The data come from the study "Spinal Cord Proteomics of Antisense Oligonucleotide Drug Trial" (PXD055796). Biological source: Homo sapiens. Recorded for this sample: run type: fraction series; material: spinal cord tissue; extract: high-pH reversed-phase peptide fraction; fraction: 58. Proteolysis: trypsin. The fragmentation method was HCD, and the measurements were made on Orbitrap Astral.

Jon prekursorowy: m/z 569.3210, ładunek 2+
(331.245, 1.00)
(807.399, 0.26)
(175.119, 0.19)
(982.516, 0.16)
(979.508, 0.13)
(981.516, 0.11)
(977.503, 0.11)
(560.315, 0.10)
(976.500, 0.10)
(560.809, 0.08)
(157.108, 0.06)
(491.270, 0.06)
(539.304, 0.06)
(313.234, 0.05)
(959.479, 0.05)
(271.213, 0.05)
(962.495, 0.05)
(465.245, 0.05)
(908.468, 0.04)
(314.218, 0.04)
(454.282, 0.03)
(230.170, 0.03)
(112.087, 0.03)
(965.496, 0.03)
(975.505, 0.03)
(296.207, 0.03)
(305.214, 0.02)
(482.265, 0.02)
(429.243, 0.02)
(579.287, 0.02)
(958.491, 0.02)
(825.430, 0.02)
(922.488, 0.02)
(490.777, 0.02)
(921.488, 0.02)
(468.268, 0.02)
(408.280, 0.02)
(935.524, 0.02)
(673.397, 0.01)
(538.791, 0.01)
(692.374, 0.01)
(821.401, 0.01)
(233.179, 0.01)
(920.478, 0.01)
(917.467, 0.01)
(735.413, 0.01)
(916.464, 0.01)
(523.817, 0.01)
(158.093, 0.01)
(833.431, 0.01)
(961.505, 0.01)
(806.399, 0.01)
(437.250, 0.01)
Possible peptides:
1) (tmtpro)-C(cam)NLALSR | strong, 95%
Modifications: a TMTpro tag on the N-terminus and carbamidomethylation on C1; Theoretical neutral mass: 1136.6297 Da; Mass error: -2.0 ppm; Share of listed intensity explained: 19%; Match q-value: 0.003; Protein match: Growth arrest-specific protein 1 (GAS1, P54826); Neutral mass: 1136.627 Da; Stretches of unproven order: A4-S6
Fragment assignments:
ion	m/z
imm. R-NH3	112.087
y1-H2O	157.108
y1-NH3	158.093
y1	175.119
whole tag	305.214
y4-NH3	429.243
a1	437.250
b1	465.245
prec-H2O++	560.315
prec-NH3++	560.809
b2	579.287
y6	673.397
b3	692.374